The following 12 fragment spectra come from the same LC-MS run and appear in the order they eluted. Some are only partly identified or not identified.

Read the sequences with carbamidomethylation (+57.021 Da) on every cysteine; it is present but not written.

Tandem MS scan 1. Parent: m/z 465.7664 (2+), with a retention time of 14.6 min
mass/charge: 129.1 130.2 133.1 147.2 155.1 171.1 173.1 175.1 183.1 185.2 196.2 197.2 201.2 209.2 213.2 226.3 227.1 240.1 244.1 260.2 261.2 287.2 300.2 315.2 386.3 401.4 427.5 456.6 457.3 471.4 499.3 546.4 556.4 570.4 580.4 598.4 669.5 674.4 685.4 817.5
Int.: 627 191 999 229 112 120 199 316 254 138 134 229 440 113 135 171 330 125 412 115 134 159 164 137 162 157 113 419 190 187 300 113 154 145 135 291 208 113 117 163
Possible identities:
* KASVIVAEN	0.90
Theoretical neutral mass: 929.5182 Da; Explained intensity: 41%; Neutral mass: 929.518 Da
Fragment assignments: 133.1 -> y1+ | 183.1 -> b2-NH3+ | 244.1 -> y2-H2O+ | 287.2 -> b3+ | 386.3 -> b4+ | 456.6 -> precursor-H2O++ | 471.4 -> a5+ | 499.3 -> b5+ | 570.4 -> a6+ | 580.4 -> b6-H2O+ | 598.4 -> b6+ | 669.5 -> b7+

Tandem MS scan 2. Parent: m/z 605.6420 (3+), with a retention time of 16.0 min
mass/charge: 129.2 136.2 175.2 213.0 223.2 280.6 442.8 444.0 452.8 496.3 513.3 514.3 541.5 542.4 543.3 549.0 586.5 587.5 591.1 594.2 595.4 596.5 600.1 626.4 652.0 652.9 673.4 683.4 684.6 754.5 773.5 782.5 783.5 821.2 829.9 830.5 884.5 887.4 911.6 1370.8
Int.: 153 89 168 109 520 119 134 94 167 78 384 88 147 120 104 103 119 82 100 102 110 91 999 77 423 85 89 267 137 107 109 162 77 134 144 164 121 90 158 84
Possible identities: unidentified
Neutral mass: 1813.904 Da

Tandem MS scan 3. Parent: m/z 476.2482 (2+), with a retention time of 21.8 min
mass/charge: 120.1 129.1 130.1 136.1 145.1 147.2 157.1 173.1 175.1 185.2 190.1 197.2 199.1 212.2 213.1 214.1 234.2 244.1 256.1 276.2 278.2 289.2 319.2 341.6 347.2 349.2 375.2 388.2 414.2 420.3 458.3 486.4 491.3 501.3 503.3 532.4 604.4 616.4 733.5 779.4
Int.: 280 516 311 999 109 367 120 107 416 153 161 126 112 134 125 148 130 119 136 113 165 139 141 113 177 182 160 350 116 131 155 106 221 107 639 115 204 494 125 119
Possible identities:
* DGYIQVTR	0.98
Theoretical neutral mass: 950.4821 Da; Explained intensity: 39%; Neutral mass: 950.482 Da
Fragment assignments: 136.1 -> immonium Y | 145.1 -> a2+ | 157.1 -> y1-H2O+ | 173.1 -> b2+ | 175.1 -> y1+ | 276.2 -> y2+ | 375.2 -> y3+ | 486.4 -> y4-NH3+ | 503.3 -> y4+ | 616.4 -> y5+ | 779.4 -> y6+

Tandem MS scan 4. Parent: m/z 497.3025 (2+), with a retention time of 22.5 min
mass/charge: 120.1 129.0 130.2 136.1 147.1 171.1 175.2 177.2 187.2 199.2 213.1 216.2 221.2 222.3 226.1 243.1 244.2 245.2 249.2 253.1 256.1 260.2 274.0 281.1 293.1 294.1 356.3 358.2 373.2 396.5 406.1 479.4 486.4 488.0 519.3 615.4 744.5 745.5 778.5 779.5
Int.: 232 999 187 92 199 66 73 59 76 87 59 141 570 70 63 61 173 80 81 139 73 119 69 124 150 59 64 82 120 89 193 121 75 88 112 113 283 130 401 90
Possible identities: not identified
Neutral mass: 992.590 Da

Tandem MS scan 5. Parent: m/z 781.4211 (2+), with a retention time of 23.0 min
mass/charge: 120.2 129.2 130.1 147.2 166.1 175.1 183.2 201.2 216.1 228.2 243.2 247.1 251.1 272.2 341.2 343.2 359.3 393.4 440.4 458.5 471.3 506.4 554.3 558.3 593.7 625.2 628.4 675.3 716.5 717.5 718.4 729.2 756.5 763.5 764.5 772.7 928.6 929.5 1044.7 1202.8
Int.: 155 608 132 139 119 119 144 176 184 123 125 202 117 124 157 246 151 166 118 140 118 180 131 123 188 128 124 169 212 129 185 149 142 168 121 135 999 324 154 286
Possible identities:
* LNDYKPISIGQASR	0.85
* something unlisted	0.15
Theoretical neutral mass: 1560.8260 Da; Explained intensity: 34%; Neutral mass: 1560.828 Da
Fragment assignments: 175.1 -> y1+ | 228.2 -> b2+ | 343.2 -> b3+ | 718.4 -> y7+ | 772.7 -> precursor-H2O++ | 928.6 -> y9+ | 929.5 -> y9+ 13C | 1044.7 -> b9+ | 1202.8 -> y11-NH3+

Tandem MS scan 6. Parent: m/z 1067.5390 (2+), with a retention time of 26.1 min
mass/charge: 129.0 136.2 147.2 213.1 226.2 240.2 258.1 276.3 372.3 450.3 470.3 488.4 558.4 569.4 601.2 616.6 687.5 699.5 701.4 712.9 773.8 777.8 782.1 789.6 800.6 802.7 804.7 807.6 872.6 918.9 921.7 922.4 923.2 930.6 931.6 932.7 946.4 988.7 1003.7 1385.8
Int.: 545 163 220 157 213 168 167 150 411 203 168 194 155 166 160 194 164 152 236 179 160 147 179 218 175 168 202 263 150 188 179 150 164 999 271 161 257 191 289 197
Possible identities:
* QDGECGTLSKGELKELLEK	0.80
* something unlisted	0.20
Neutral mass: 2133.063 Da
Fragment assignments: 129.0 -> y1-H2O+ | 147.2 -> y1+ | 226.2 -> b2-H2O+ | 258.1 -> y2-H2O+ | 276.3 -> y2+ | 372.3 -> y3-NH3+ | 872.6 -> y7+ | 946.4 -> y17++ | 1003.7 -> y18++

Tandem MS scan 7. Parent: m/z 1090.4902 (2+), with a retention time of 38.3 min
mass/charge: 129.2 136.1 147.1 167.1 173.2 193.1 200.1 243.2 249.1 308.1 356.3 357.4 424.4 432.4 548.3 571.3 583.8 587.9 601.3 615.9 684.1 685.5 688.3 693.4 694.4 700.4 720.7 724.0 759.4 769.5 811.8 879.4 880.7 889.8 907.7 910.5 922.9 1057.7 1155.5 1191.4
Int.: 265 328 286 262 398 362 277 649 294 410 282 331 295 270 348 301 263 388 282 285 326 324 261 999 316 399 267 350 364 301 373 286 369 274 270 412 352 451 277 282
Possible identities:
* GGQLMNTNEIENWPGDYNK	0.90
Theoretical neutral mass: 2178.9640 Da; Explained intensity: 31%; Neutral mass: 2178.966 Da
Fragment assignments: 129.2 -> y1-H2O+ | 136.1 -> immonium Y | 147.1 -> y1+ | 243.2 -> b3+ | 356.3 -> b4+ | 424.4 -> y3+ | 601.3 -> b6+ | 685.5 -> b7-NH3+ | 693.4 -> y6+ | 694.4 -> y6+ 13C | 879.4 -> y7+

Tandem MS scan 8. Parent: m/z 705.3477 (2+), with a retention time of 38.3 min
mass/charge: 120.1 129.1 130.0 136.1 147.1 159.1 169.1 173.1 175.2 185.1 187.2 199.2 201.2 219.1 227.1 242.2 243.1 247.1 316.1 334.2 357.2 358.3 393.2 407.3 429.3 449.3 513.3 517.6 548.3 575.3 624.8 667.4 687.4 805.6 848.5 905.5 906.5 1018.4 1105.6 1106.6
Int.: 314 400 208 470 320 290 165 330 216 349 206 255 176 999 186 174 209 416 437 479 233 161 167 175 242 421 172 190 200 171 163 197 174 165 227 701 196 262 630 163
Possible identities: no peptide assigned
Neutral mass: 1408.681 Da

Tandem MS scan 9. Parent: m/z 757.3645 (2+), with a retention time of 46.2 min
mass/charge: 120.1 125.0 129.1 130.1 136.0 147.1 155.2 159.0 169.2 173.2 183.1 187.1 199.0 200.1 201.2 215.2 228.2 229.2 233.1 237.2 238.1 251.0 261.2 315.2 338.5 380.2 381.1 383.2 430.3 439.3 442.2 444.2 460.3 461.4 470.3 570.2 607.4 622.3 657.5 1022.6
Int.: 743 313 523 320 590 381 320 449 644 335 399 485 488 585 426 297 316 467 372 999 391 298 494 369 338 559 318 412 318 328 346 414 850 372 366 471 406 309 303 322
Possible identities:
* TYDLEVWFPSEK	0.90
Theoretical neutral mass: 1512.7137 Da; Explained intensity: 33%; Neutral mass: 1512.714 Da
Fragment assignments: 120.1 -> immonium F | 129.1 -> y1-H2O+ | 136.0 -> immonium Y | 147.1 -> y1+ | 159.0 -> immonium W | 237.2 -> a2+ | 380.2 -> b3+ | 460.3 -> y4+ | 607.4 -> y5+ | 622.3 -> b5+

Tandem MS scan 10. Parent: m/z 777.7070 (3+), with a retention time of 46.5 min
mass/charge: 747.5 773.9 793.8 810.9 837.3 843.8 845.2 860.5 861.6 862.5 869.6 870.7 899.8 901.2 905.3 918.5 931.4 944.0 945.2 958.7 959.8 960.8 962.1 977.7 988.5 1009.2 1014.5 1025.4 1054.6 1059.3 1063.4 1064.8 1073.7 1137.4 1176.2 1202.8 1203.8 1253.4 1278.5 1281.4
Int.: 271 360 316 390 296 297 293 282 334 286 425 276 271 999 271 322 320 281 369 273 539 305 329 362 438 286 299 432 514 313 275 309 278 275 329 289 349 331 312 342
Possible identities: not identified
Neutral mass: 2330.099 Da

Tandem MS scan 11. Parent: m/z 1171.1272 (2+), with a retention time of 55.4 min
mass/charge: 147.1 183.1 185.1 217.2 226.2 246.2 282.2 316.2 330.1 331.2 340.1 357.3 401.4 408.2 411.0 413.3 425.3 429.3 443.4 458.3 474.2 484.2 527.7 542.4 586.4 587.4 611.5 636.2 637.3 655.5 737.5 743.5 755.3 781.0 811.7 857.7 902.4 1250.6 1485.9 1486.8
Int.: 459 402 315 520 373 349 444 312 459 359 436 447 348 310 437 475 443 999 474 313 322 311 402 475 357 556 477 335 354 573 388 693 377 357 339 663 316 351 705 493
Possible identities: unassigned
Neutral mass: 2340.240 Da

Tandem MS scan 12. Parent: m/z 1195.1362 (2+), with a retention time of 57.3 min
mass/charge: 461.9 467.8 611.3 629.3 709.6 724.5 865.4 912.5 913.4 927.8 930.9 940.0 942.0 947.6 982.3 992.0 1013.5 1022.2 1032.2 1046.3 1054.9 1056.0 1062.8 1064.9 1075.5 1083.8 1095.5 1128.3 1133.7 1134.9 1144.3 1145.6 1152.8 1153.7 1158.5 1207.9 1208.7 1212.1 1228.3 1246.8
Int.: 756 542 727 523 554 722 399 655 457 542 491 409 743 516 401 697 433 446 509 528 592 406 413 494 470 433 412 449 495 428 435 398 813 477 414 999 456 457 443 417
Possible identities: no confident match
Neutral mass: 2388.258 Da

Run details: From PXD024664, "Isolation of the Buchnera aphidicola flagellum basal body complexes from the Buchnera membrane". The sample is from Buchnera aphidicola str. APS (Acyrthosiphon pisum). Recorded for this sample: strain: APS (symbiont of Acyrthosiphon pisum); material: Buchnera cells isolated from pea aphids; host: Acyrthosiphon pisum line LSR1, 4th instar. The proteins had been digested by trypsin. Recorded on Orbitrap Fusion. Expect fragment mass errors of up to 0.5 m/z.